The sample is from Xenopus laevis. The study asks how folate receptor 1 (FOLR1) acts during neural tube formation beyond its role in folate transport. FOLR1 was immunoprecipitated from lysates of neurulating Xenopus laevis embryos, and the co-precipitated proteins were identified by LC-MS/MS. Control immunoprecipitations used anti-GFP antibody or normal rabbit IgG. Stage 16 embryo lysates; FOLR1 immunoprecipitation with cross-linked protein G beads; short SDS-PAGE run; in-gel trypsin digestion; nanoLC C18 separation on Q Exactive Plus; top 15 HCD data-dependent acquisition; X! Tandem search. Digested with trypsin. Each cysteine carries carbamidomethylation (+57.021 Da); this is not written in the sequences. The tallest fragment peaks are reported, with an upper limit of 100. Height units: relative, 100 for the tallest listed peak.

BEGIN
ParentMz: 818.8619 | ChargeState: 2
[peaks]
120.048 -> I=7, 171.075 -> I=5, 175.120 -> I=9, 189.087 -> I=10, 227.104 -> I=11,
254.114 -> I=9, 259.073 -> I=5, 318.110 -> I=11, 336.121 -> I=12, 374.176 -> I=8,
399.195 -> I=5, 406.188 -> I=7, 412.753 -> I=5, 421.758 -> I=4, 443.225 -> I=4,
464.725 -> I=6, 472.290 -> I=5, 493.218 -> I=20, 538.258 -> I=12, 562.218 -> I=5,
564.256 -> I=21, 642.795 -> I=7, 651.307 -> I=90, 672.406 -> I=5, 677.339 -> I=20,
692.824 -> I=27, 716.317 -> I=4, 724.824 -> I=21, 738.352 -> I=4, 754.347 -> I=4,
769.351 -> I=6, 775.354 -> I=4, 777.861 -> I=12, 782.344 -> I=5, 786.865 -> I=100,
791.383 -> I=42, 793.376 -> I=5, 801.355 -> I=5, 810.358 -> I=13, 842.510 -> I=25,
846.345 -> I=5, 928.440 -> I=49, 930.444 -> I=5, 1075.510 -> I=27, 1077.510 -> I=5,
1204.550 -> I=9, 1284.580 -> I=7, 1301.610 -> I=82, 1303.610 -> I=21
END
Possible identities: {"STM(ox)PEFHNLASACR": "99%"}
Precursor mass error: -2.5 ppm | Bond coverage: 12 of 13 | Precursor neutral mass: 1635.709 Da
Ions assigned: y1 at 175.12; y3 at 406.19; y4 at 493.22; y5 at 564.26; y6 at 677.34; y7 at 791.38; y8 at 928.44; y8^2 at 464.73; y9 at 1075.51; y9^2 at 538.26; y10 at 1204.55; y11 at 1301.61; y11^2 at 651.31; y12^2 at 724.82; y13^2 at 775.35; b2 at 189.09; b3 at 336.12; b5 at 562.22; b7 at 846.35; y12-CH4SO^2 at 692.82; y12-NH3^2 at 716.32; b2-H2O at 171.08; b3-H2O at 318.11; b7-CH4SO at 782.34; b12-H2O at 1284.58; p-CH4SO^2 at 786.87; p-NH3^2 at 810.36; int. PE at 227.10; int. PEFHNL at 738.35